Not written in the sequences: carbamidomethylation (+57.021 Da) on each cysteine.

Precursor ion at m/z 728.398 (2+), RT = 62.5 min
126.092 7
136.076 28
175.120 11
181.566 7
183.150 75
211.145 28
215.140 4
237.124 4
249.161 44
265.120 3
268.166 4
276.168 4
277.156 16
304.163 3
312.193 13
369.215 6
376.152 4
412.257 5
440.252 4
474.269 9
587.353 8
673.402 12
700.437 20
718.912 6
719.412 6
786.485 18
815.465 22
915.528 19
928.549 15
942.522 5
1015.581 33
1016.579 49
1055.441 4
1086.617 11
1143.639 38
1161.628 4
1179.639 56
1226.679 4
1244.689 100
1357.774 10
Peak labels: y1 +R 175.12 | y2 +T 276.17 | y5 +NK[+42.0106]L 673.40 | y6 +L 786.49 | y7 +E 915.53 | y8 +T 1016.58 | y9 +Y 1179.64 | b2 +YI 277.16 | y9-18 1161.63 | a2 249.16 | imm. K(ac)-17 126.09 | imm. Y 136.08
Hits:
1) YIYTELNK[+42.0106]LTR [99%]
Modifications: acetylation on K8
Molecular formula: C67H106N16O20
Theoretical neutral mass: 1454.7769 Da
Share of listed intensity explained: 37%
Cleavages seen: 7 of 10
Protein's organism: Saccharomyces cerevisiae
Neutral mass: 1454.781 Da
Order not fixed by the main ion series: Y1-I2, N7-L9

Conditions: Material from Saccharomyces cerevisiae was analysed. The study measures how much alanine is wrongly incorporated into yeast proteins when cells express one of 57 alanine tRNAs with altered anticodons. Each strain carries a single-copy plasmid with one tRNA variant under doxycycline induction, and the proteome is analysed by LC-MS/MS to detect substitutions of the codon-specified amino acid by alanine. Experimental condition: material: cells; medium: medium lacking leucine and uracil. The proteins were cleaved with trypsin. Recorded with HCD fragmentation (instrument: Orbitrap Eclipse).